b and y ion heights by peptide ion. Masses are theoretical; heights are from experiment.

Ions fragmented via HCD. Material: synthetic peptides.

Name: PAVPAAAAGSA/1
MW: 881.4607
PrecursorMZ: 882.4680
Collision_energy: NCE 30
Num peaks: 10
169.097 839 b2
268.166 999 b3
305.146 170 y4
365.218 410 b4
376.183 549 y5
436.255 240 b5
507.293 659 b6
578.330 779 b7
649.367 719 b8
706.388 260 b9

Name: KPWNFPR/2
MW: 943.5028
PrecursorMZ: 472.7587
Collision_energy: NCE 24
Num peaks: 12
175.119 20 y1
226.155 160 b2
272.172 40 y2
360.185 20 y5^2+
408.711 999 y6^2+
412.234 30 b3
419.240 50 y3
533.283 170 y4
673.346 30 b5
719.362 400 y5
770.398 10 b6
816.415 929 y6

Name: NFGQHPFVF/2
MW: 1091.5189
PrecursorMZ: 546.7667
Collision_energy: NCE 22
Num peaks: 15
166.086 799 y1
262.119 450 b2
265.155 180 y2
319.140 30 b3
414.693 60 b7^2+
447.199 100 b4
464.227 350 b8^2+
489.745 130 y8^2+
509.276 120 y4
584.258 80 b5
646.335 60 y5
828.379 210 b7
831.415 999 y7
927.447 549 b8
978.483 50 y8

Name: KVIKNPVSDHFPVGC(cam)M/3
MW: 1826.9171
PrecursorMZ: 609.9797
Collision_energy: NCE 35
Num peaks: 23
150.058 999 y1
228.171 81 b2
310.089 451 y2
340.726 16 b6^2+
341.255 193 b3
367.110 97 y3
469.350 113 b4
491.290 32 b9^2+
559.819 628 b10^2+
563.232 226 y5
583.393 64 b5
633.354 934 b11^2+
681.880 226 b12^2+
710.300 48 y6
731.414 161 b13^2+
759.925 226 b14^2+
779.514 32 b7
839.940 48 b15^2+
981.573 129 b9
1049.418 64 y9
1118.632 81 b10
1245.539 32 y11
1265.700 129 b11

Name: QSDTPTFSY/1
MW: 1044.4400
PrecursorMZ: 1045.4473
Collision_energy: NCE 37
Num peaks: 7
182.081 329 y1
216.098 263 b2
269.113 999 y2
331.125 362 b3
416.182 209 y3
432.173 154 b4
614.282 318 y5

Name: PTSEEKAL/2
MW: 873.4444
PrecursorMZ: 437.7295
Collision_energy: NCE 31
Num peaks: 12
132.102 779 y1
199.108 649 b2
203.139 380 y2
331.234 500 y3
372.182 300 b7^2+
415.182 270 b4
460.277 290 y4
544.225 390 b5
672.320 230 b6
676.351 559 y6
743.357 150 b7
777.399 999 y7

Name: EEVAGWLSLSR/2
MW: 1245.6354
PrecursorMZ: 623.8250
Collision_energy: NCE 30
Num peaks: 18
175.119 40 y1
259.092 539 b2
262.151 80 y2
358.161 160 b3
375.235 70 y3
381.219 20 y6^2+
429.198 20 b4
445.248 20 y8^2+
462.267 430 y4
486.219 10 b5
494.782 10 y9^2+
575.351 589 y5
672.299 20 b6
761.430 300 y6
818.452 999 y7
889.489 919 y8
988.557 360 y9
1117.600 10 y10

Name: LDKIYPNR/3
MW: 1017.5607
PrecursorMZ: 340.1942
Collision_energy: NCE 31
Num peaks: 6
175.119 470 y1
289.162 220 y2
357.213 140 b3
386.215 999 y3
549.278 869 y4
662.362 639 y5

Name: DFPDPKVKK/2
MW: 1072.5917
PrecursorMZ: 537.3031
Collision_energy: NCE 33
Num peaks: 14
147.113 190 y1
263.103 100 b2
275.208 100 y2
300.216 90 y5^2+
357.729 20 y6^2+
374.276 70 y3
406.255 629 y7^2+
479.790 100 y8^2+
502.371 30 y4
599.424 999 y5
714.451 130 y6
799.398 30 b7
811.504 509 y7
927.493 10 b8